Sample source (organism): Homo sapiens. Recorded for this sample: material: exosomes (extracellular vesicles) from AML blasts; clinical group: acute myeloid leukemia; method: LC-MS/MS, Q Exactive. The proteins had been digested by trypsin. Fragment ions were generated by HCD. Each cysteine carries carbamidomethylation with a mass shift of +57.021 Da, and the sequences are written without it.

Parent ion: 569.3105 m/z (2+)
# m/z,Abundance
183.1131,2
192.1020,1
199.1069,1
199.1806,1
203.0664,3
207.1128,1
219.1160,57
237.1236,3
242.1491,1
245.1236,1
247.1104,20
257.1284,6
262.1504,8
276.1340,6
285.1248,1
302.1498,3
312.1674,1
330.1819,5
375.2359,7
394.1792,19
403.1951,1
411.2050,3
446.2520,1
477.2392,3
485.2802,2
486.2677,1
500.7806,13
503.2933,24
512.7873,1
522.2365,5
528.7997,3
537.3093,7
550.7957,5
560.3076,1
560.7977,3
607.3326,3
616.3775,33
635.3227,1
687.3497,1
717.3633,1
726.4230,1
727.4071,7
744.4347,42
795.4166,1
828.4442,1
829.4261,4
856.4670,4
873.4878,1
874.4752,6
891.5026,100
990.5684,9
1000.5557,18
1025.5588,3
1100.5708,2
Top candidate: M[Oxidation]VFQIQISR (prob. 99%)
PTMs: oxidation on M1 | Formula: C50H84N14O14S | Calculated monoisotopic mass: 1136.6012 Da | Share of listed intensity explained: 80% | From protein: Oncostatin-M-specific receptor subunit beta (OSMR, Q99650) | Species: Homo sapiens | Measured neutral mass: 1136.606 Da | Residues whose order the peaks leave open: S8-R9
Assignments:
* 183.1131 = b(2)-CH4SO
* 219.1160 = a(2)
* 242.1491 = internal QI
* 245.1236 = y(2)-NH3
* 247.1104 = b(2)
* 262.1504 = y(2)
* 276.1340 = internal FQ
* 330.1819 = b(3)-CH4SO
* 375.2359 = y(3)
* 394.1792 = b(3)
* 446.2520 = y(7)^2+
* 485.2802 = y(4)-H2O
* 486.2677 = y(4)-NH3
* 503.2933 = y(4)
* 522.2365 = b(4)
* 537.3093 = prec-CH4SO^2+
* 560.3076 = prec-H2O^2+
* 560.7977 = prec-NH3^2+
* 616.3775 = y(5)
* 635.3227 = b(5)
* 726.4230 = y(6)-H2O
* 727.4071 = y(6)-NH3
* 744.4347 = y(6)
* 873.4878 = y(7)-H2O
* 874.4752 = y(7)-NH3
* 891.5026 = y(7)
* 990.5684 = y(8)